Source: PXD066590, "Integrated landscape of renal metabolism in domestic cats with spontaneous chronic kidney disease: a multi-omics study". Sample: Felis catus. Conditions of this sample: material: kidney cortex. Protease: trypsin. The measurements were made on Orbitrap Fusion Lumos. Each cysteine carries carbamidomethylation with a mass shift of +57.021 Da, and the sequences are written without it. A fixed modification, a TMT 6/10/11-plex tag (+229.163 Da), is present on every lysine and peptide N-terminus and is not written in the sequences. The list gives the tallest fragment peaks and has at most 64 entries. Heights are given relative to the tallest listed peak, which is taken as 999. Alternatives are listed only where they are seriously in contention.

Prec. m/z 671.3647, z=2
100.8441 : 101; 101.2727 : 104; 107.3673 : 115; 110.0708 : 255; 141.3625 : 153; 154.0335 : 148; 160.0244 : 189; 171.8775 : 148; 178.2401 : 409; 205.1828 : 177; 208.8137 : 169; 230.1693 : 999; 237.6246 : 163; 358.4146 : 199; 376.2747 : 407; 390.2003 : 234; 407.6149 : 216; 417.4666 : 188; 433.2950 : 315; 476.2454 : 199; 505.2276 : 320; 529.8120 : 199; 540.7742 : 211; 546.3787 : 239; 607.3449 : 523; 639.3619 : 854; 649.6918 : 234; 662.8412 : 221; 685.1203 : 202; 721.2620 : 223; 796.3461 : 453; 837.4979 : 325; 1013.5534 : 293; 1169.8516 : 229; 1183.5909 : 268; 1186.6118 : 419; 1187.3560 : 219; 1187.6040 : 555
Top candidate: CDAGYIGK (0.99)
Chemical formula: C53[13C]8H98N12[15N]2O17S; Intensity explained: 32%; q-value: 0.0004; Source protein: Integrin beta (ITGB2, A0ABI7ZVN3); Neutral mass: 1340.715 Da; Order not fixed by the main ion series: A3-Y5
Assigned peaks:
ion	m/z
cleaved tag	230.1693
b5	796.3461
y1	376.2747
y6	837.4979
b2	505.2276
y2	433.2950
y3	546.3787
b1	390.2003
parent-NH3++	662.8412